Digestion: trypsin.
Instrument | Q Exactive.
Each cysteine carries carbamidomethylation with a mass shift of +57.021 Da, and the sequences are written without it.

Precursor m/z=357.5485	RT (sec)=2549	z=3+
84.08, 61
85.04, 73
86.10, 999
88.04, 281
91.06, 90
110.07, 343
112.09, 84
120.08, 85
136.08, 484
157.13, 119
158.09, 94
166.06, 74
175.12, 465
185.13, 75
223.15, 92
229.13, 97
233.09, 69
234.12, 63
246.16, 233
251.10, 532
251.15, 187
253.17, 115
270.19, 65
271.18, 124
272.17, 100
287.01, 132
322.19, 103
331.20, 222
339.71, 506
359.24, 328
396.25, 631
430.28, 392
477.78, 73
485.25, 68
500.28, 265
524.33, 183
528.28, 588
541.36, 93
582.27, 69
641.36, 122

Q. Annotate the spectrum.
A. y1 (175.12), y2 (246.16), y3 (359.24), y4 (430.28), b2 (270.19), b4 (528.28), b5 (641.36), y1-NH3 (158.09), y2-NH3 (229.13), b2-NH3 (253.17), a4 (500.28), Imm-L/I (86.10), Imm-R-NH3 (112.09)

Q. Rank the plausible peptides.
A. IREEIALAR (prob. 0.99)

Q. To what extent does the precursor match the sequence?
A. Using the theoretical m/z of 357.5487, one obtains an error of -0.7 ppm.

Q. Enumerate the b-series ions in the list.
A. b2, b4 and b5.

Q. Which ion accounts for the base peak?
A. The signal at m/z 86.10 corresponds to Imm-L/I, namely the immonium ion of leucine or isoleucine.

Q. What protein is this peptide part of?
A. Mitochondrial mRNA-processing protein COX24 C-terminal domain-containing protein (MEDL_31830, A0A8S3SAC8), residues 224 to 232.